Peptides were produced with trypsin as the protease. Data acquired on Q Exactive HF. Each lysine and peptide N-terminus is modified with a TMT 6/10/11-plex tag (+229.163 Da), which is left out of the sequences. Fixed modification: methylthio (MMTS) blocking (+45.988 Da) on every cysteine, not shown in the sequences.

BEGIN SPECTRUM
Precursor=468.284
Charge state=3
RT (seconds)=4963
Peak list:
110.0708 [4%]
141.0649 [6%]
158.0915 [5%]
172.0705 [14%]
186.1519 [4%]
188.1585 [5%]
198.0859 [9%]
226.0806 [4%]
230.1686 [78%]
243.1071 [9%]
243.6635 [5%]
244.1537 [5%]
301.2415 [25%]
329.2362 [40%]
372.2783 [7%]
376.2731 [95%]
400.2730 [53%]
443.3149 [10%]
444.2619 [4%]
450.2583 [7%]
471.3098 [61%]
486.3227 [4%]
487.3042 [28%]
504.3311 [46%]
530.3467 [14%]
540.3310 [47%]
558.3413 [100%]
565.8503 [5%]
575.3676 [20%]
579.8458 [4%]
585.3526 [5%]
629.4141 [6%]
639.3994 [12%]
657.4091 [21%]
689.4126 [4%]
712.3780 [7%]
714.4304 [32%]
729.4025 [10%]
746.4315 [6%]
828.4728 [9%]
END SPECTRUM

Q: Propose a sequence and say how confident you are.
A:
  VAASVGNAQK (almost certain)

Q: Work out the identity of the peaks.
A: 172.0705 -> GN internal; 230.1686 -> tag ion; 243.1071 -> GNA internal; 244.1537 -> y2-NH3(2+); 301.2415 -> a1; 329.2362 -> b1; 372.2783 -> a2; 376.2731 -> y1; 400.2730 -> b2; 443.3149 -> a3; 471.3098 -> b3; 486.3227 -> y2-H2O; 487.3042 -> y2-NH3; 504.3311 -> y2; 530.3467 -> a4; 540.3310 -> b4-H2O; 558.3413 -> b4; 575.3676 -> y3; 629.4141 -> a5; 639.3994 -> b5-H2O; 657.4091 -> b5; 689.4126 -> y4; 714.4304 -> b6; 729.4025 -> y5-NH3; 746.4315 -> y5; 828.4728 -> b7

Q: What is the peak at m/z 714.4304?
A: m/z 714.4304 represents b6, namely the first 6 residues (VAASVG), charge 1+.

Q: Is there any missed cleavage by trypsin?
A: Count: 0.